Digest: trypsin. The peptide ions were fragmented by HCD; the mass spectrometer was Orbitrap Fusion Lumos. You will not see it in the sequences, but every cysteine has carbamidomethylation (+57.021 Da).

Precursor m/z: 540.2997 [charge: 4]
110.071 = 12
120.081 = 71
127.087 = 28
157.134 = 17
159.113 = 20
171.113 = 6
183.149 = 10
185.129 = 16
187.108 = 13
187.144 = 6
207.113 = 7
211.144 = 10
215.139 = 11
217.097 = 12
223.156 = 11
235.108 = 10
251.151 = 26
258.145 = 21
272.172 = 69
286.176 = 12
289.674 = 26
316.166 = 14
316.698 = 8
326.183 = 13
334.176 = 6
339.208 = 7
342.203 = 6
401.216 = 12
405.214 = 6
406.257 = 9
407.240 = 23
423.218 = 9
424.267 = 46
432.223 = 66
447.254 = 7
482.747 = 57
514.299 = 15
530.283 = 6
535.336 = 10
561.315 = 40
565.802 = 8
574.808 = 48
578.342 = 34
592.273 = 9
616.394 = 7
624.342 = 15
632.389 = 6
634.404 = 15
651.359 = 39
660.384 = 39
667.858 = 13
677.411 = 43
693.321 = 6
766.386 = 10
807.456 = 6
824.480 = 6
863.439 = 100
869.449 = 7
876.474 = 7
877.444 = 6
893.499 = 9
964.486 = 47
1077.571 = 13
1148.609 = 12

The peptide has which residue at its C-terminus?
Arginine [R].

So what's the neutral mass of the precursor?
2157.170 Da. Working: subtract the proton mass 1.00728 from the m/z, then multiply by 4.

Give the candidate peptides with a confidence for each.
HLGVK[+43.0058]VFSVAITPDHLEPR (90%)

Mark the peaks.
ion	m/z
immonium H	110.071
immonium F	120.081
internal AI-CO	157.134
internal SV-CO	159.113
internal LG	171.113
internal AI	185.129
internal SV	187.108
internal IT-CO	187.144
internal FS-CO	207.113
internal IT	215.139
internal FS-H2O	217.097
a2	223.156
internal FS	235.108
b2	251.151
internal SVA	258.145
y2	272.172
internal AIT	286.176
b5²⁺	289.674
internal VFS-H2O	316.166
y5²⁺	326.183
internal VFS	334.176
b6²⁺	339.208
y3	401.216
internal FSVA	405.214
b4	407.240
y7-H2O²⁺	423.218
y7²⁺	432.223
b8-H2O²⁺	447.254
y8²⁺	482.747
y4	514.299
y9-H2O²⁺	530.283
b5-NH3	561.315
y10-H2O²⁺	565.802
y10²⁺	574.808
b5	578.342
internal PDHLE	592.273
y11²⁺	624.342
y5	651.359
b6-NH3	660.384
y12²⁺	667.858
b6	677.411
y6	766.386
b7-NH3	807.456
b7	824.480
y7	863.439
y15²⁺	876.474
b8-H2O	893.499
y8	964.486
y9	1077.571
y10	1148.609

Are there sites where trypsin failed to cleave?
It has none.